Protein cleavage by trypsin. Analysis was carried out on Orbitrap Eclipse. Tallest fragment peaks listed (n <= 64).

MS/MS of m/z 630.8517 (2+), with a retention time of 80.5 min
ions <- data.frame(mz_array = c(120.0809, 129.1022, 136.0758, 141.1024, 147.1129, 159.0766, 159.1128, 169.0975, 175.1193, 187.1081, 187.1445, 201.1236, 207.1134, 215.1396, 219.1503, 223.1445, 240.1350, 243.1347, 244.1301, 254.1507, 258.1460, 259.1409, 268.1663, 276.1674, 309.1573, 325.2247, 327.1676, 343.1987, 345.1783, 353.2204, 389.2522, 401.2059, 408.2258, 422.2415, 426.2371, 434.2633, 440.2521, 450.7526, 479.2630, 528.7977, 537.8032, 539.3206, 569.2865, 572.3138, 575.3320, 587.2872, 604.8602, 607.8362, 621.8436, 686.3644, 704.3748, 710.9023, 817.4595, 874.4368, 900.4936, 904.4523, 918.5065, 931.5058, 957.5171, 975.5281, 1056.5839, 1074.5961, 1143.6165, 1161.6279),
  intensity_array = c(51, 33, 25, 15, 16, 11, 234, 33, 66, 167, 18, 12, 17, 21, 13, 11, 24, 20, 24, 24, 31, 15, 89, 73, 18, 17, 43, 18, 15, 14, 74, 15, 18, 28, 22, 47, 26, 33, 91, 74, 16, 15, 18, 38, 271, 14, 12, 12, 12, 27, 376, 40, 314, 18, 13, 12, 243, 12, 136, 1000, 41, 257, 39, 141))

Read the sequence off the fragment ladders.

Converting the precursor at m/z 630.8517 (2+) to neutral mass gives 1259.689 Da.

Reading from the C-terminal end, the y series starts at water plus a proton (19.018):
y1 175.1193: +156.1015 = R
y2 276.1674: +101.0481 = T
y3 389.2522: +113.0848 = L/I
y4 575.3320: +186.0798 = W
y5 704.3748: +129.0428 = E
y6 817.4595: +113.0847 = L/I
y7 918.5065: +101.0470 = T
y8 975.5281: +57.0216 = G
y9 1074.5961: +99.0680 = V
y10 1161.6279: +87.0318 = S
From the last y ion to the whole peptide (MH+): 99.07 = V

b-ion series, N-terminus onward, starting at 1.007 (a proton):
b2 187.1081: +186.1008 = maybe S + V; order not shown
b? 343.1987: +156.0906 = maybe R, or G + V; order not shown

The matching sequence is VSVGTLEWITR, which has a calculated mass of 1259.687 Da. Note that the steps do not separate L from I.

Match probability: 99%
Peak labels: 975.5281 [y8], 704.3748 [y5], 817.4595 [y6], 575.3320 [y4], 1074.5961 [y9], 918.5065 [y7], 159.1128 [a2], 187.1081 [b2], 1161.6279 [y10], 957.5171 [y8-H2O], 479.2630 [y8-H2O++], 268.1663 [b3-H2O], 389.2522 [y3], 528.7977 [y9-H2O++], 276.1674 [y2], 175.1193 [y1], 1056.5839 [y9-H2O], 1143.6165 [y10-H2O], 572.3138 [y10-H2O++], 169.0975 [b2-H2O], 450.7526 [y7-H2O++], 258.1460 [int(VGT)], 240.1350 [int(VGT-H2O)], 244.1301 [int(SVG)], 426.2371 [b5-H2O], 215.1396 [int(TL)], 243.1347 [int(LE)], 343.1987 [b4], 187.1445 [int(TL-CO)], 537.8032 [y9++], 401.2059 [int(GTLE)], 345.1783 [int(SVGT)], 539.3206 [b6-H2O], 259.1409 [y2-NH3], 900.4936 [y7-H2O], 621.8436 [precursor-H2O++], 159.0766 [int(GT)]